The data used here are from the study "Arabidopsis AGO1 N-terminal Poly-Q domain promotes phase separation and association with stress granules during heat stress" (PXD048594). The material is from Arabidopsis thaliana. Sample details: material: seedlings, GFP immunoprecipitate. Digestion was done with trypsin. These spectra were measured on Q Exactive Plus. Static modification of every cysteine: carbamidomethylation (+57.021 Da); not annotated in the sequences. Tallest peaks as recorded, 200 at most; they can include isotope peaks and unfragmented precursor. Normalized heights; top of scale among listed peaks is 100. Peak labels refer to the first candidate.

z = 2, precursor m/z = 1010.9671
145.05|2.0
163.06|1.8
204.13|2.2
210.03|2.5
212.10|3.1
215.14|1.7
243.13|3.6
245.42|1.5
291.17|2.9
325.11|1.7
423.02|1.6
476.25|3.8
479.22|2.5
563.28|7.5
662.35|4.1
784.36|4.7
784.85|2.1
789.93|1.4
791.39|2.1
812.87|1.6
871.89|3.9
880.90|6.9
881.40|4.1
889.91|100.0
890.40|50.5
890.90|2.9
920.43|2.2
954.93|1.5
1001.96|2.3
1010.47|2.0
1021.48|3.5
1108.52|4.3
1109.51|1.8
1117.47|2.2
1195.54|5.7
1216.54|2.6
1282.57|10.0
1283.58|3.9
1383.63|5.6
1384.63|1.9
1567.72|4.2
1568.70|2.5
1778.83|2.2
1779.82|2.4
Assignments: 889.91 is y19^2, 890.40 is y19^2 M+1, 1282.57 is y13, 563.28 is y6, 880.90 is y19-H2O^2, 1195.54 is y12, 1383.63 is y14, 784.36 is y16^2, 1108.52 is y11, 1567.72 is y16, 662.35 is y7, 881.40 is y19-H2O^2 M+1, 1283.58 is y13 M+1, 476.25 is y5, 243.13 is b2, 1021.48 is y10, 212.10 is PGG internal, 291.17 is y3, 890.90 is y19^2 M+2, 1001.96 is precursor-H2O^2, 204.13 is y2, 920.43 is y9, 791.39 is y8, 784.85 is y16^2 M+1, 1384.63 is y14 M+1, 1109.51 is y11 M+1, 215.14 is a2, 812.87 is y17^2
Likeliest peptide: LEPGGPSTSSSTEEVSGQSGK
Match probability: 0.99
Mods: none | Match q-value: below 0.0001 | Observed mass: 2019.920 Da | Order taken from the database: L1-E2, P3-G4, P6-S7, G17-Q18, G20-K21